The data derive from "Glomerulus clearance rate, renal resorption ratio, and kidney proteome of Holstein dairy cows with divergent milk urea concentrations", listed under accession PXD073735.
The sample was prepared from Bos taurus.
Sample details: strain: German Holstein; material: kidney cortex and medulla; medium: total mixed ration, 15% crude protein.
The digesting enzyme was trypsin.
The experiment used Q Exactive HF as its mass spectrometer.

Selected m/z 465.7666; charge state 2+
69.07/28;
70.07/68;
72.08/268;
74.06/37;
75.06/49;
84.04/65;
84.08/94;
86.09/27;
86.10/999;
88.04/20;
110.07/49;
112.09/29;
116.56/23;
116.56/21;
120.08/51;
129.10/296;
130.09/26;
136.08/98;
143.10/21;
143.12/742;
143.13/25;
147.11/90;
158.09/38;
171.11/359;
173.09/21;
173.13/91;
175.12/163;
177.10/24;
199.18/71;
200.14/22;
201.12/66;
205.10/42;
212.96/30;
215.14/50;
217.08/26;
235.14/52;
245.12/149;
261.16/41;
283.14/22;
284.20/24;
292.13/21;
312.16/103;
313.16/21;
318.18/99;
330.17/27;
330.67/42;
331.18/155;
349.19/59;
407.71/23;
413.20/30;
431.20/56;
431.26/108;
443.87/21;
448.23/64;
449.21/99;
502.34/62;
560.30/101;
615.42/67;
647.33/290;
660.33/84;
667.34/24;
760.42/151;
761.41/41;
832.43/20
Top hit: GIISEIGNK, confident
Modifications: none
Elemental formula: C40H71N11O14
Monoisotopic mass: 929.5182 Da
Error: +0.5 ppm
Bonds covered: 7 of 8
Protein match: Coiled-coil domain containing 90B (CCDC90B, A0AAA9TGQ0)
Organism: Bos taurus
Residues whose order the peaks leave open: G1-I2
What each peak is:
69.07/28 (unassigned);
70.07/68 (unassigned);
72.08/268 (unassigned);
74.06/37 (unassigned);
75.06/49 (unassigned);
84.04/65 (imm(E-H2O));
84.08/94 (imm(K-NH3));
86.09/27 (unassigned);
86.10/999 (imm(L/I));
88.04/20 (unassigned);
110.07/49 (unassigned);
112.09/29 (unassigned);
116.56/23 (unassigned);
116.56/21 (unassigned);
120.08/51 (unassigned);
129.10/296 (y(1)-H2O);
130.09/26 (y(1)-NH3);
136.08/98 (unassigned);
143.10/21 (unassigned);
143.12/742 (a(2));
143.13/25 (unassigned);
147.11/90 (y(1));
158.09/38 (unassigned);
171.11/359 (b(2));
173.09/21 (unassigned);
173.13/91 (internal IS-CO);
175.12/163 (unassigned);
177.10/24 (unassigned);
199.18/71 (unassigned);
200.14/22 (unassigned);
201.12/66 (internal IS);
205.10/42 (unassigned);
212.96/30 (unassigned);
215.14/50 (unassigned);
217.08/26 (internal SE);
235.14/52 (unassigned);
245.12/149 (unassigned);
261.16/41 (y(2));
283.14/22 (unassigned);
284.20/24 (b(3));
292.13/21 (unassigned);
312.16/103 (internal ISE-H2O);
313.16/21 (unassigned);
318.18/99 (y(3));
330.17/27 (internal ISE);
330.67/42 (unassigned);
331.18/155 (unassigned);
349.19/59 (unassigned);
407.71/23 (unassigned);
413.20/30 (unassigned);
431.20/56 (unassigned);
431.26/108 (y(4));
443.87/21 (unassigned);
448.23/64 (unassigned);
449.21/99 (unassigned);
502.34/62 (unassigned);
560.30/101 (y(5));
615.42/67 (unassigned);
647.33/290 (y(6));
660.33/84 (unassigned);
667.34/24 (unassigned);
760.42/151 (y(7));
761.41/41 (unassigned);
832.43/20 (unassigned)